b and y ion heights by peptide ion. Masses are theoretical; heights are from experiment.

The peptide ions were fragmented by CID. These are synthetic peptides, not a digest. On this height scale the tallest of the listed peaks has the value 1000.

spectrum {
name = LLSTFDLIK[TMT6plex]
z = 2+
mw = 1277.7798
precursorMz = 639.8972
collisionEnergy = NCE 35
#m/z (Th),height,ion
227.175,20,b2
359.239,10,y4++
376.276,1000,y1
415.255,30,b4
432.773,30,y5++
489.360,560,y2
526.813,90,y7++
562.324,130,b5
583.355,50,y8++
602.444,160,y3
677.350,160,b6
717.471,340,y4
790.435,270,b7
864.539,110,y5
903.519,360,b8
965.587,40,y6
1052.619,90,y7
}

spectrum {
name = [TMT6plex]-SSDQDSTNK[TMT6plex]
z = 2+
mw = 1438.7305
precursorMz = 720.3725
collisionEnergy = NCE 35
#m/z (Th),height,ion
317.202,38,b1
376.276,167,y1
397.216,26,y5++
404.234,51,b2
490.319,115,y2
518.759,38,y7++
519.261,808,b3
562.275,64,y8++
591.366,115,y3
647.320,51,b4
678.398,1000,y4
762.347,628,b5
793.425,51,y5
849.379,38,b6
921.484,295,y6
1036.511,64,y7
1064.469,64,b8
1123.543,77,y8
}

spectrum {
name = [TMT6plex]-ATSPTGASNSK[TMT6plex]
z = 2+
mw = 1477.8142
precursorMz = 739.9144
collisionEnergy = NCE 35
#m/z (Th),height,ion
301.207,269,b1
376.276,239,y1
402.255,269,b2
447.248,15,y7++
463.308,194,y2
489.287,492,b3
495.775,119,y8++
577.351,239,y3
589.814,75,y10++
664.383,448,y4
687.387,343,b5
735.420,45,y5
792.441,194,y6
815.446,224,b7
893.489,90,y7
902.478,119,b8
990.542,1000,y8
1016.521,119,b9
1077.574,209,y9
1103.553,209,b10
1178.621,284,y10
}

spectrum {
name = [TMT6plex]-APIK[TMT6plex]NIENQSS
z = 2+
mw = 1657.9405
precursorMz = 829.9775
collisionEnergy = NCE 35
#m/z (Th),height,ion
301.207,210,b1
398.260,20,b2
435.183,60,y4
491.826,200,b5++
511.344,60,b3
548.368,180,b6++
564.226,10,y5
574.809,20,y8++
612.889,310,b7++
669.911,570,b8++
677.310,20,y6
679.878,90,y10++
733.940,1000,b9++
777.456,710,b10++
791.353,30,y7
868.602,80,b4
982.645,60,b5
1095.729,60,b6
1148.611,70,y8
1224.772,80,b7
1261.695,10,y9
1338.815,30,b8
1358.748,350,y10
}

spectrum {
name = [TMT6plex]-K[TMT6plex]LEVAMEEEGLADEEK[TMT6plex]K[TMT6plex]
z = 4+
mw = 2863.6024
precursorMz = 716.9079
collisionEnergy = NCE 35
#m/z (Th),height,ion
294.218,74,b1++
331.211,25,y4+++
350.760,37,b2++
367.270,161,y2++
376.276,210,y1
393.232,12,y6+++
415.281,593,b3++
430.927,37,y7+++
431.792,136,y3++
464.815,284,b4++
492.949,25,y9+++
496.313,1000,y4++
500.334,580,b5++
535.963,25,y10+++
553.827,222,y5++
565.854,346,b6++
578.977,25,y11+++
587.428,62,b1
589.345,309,y6++
622.657,62,y12+++
630.375,481,b7++
645.887,136,y7++
674.398,741,y8++
679.359,37,y14+++
694.897,383,b8++
700.512,111,b2
733.534,37,y2
738.919,346,y9++
759.418,309,b9++
760.068,148,y16+++
787.929,321,b10++
803.440,346,y10++
829.555,235,b3
830.452,210,b16+++
844.471,271,b11++
862.576,37,y3
867.962,235,y11++
879.989,222,b12++
928.623,99,b4
933.482,309,y12++
937.503,580,b13++
969.001,271,y13++
991.619,62,y4
999.660,74,b5
1002.024,74,b14++
1018.535,198,y14++
1066.545,49,b15++
1083.056,12,y15++
1106.646,37,y5
1130.701,25,b6
1139.598,37,y16++
1177.683,25,y6
1245.174,25,b16++
1259.743,49,b7
1388.786,12,b8
1517.829,12,b9
}

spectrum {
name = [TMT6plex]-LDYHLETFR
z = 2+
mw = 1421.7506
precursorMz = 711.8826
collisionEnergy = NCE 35
#m/z (Th),height,ion
322.187,30,y2
343.254,160,b1
379.705,170,b4++
401.714,10,y6++
423.235,280,y3
436.247,60,b5++
458.281,990,b2
500.769,110,b6++
540.759,10,y8++
551.293,100,b7++
552.278,100,y4
621.345,150,b3
624.827,50,b8++
665.362,150,y5
758.403,270,b4
802.421,140,y6
871.488,170,b5
965.484,1000,y7
1000.530,310,b6
1080.511,300,y8
1101.578,50,b7
1248.646,90,b8
}

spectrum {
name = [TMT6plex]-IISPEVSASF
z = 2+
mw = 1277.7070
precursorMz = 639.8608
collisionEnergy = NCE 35
#m/z (Th),height,ion
253.118,647,y2
324.155,59,y3
343.254,59,b1
411.187,412,y4
456.338,235,b2
510.256,118,y5
543.370,765,b3
736.351,118,y7
769.466,294,b5
823.383,177,y8
868.534,1000,b6
955.566,235,b7
1026.603,1000,b8
}

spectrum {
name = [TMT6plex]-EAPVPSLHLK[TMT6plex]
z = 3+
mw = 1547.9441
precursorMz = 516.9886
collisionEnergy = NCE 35
#m/z (Th),height,ion
313.713,420,y3++
359.213,50,b1
370.255,60,y4++
376.276,610,y1
413.771,10,y5++
430.250,100,b2
462.297,430,y6++
489.360,800,y2
527.303,40,b3
530.803,280,b8++
560.358,30,y8++
587.345,240,b9++
595.877,40,y9++
626.371,1000,b4
739.503,20,y4
810.456,130,b6
826.535,40,y5
923.540,350,b7
}